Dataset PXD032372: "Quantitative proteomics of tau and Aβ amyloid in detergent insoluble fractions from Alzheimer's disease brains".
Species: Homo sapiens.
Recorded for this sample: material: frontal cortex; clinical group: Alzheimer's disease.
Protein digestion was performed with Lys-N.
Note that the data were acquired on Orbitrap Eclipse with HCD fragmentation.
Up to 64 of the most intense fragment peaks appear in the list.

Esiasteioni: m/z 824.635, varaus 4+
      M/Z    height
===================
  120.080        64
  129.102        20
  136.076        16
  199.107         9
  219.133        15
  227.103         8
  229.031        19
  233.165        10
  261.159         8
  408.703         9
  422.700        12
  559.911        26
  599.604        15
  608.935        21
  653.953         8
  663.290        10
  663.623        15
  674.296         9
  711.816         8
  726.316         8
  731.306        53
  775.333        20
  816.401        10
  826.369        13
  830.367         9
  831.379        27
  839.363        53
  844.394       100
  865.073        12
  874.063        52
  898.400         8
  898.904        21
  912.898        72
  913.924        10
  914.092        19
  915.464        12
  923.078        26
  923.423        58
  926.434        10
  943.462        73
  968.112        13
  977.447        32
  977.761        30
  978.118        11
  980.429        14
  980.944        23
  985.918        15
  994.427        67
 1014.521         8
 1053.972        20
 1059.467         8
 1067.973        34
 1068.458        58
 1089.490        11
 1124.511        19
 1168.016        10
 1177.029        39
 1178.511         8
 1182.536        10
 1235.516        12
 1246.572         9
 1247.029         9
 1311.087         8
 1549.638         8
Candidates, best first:
#1 KC[Carbamidomethyl]QQEGLVPEGGVEEERDHWQQFYFLS, high, 90%
Modifications: carbamidomethylation on C2 | Intensity explained: 41% | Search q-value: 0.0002 | Organism: Homo sapiens
Explained peaks:
m/z 120.080: immonium F
m/z 136.076: immonium Y
m/z 219.133: y2
m/z 422.700: b7++
m/z 674.296: b5
m/z 731.306: b6
m/z 816.401: a7
m/z 831.379: b21+++
m/z 844.394: b7
m/z 874.063: b22+++
m/z 915.464: a8
m/z 923.078: b23+++
m/z 926.434: b8-NH3
m/z 943.462: b8
m/z 977.447: b24+++
m/z 1089.490: b19++
m/z 1168.016: y19-H2O++
m/z 1177.029: y19++
m/z 1182.536: b20++
m/z 1246.572: b21++